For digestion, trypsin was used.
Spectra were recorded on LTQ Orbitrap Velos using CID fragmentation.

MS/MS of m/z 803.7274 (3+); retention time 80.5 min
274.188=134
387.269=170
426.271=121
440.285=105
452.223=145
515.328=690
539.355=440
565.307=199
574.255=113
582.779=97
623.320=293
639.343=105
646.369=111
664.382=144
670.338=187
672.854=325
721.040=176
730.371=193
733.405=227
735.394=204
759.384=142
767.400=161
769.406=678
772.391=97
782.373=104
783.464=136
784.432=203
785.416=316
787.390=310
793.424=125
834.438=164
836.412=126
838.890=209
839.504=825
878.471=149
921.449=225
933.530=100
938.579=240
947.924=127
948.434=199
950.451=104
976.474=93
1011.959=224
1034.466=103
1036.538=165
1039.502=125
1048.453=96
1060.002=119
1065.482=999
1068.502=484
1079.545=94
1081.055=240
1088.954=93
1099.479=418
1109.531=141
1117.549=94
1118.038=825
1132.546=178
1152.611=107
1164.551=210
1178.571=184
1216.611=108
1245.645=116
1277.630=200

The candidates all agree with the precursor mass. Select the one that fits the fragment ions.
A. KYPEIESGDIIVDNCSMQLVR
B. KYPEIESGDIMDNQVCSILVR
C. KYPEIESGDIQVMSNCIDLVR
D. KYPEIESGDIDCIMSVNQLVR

It is A, KYPEIESGDIIVDNCSMQLVR. Totals of matched b and y ions: 22 for A, 7 for B, 7 for C and 9 for D.

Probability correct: 99%
Assigned peaks:
274.19 y2
387.27 y3
515.33 y4
582.78 y10(2+)
623.32 b11(2+)
646.37 y5
672.85 b12(2+)
730.37 b13(2+)
733.41 y6
787.39 b14(2+)
836.41 y7
838.89 b15(2+)
947.92 b17(2+)
948.43 b17(2+)+i
950.45 y8
1011.96 b18(2+)
1048.45 y9-NH3
1060.00 b19-NH3(2+)
1065.48 y9
1068.50 b19(2+)
1109.53 b20-NH3(2+)
1118.04 b20(2+)
1132.55 b10
1164.55 y10
1245.65 b11
1277.63 y11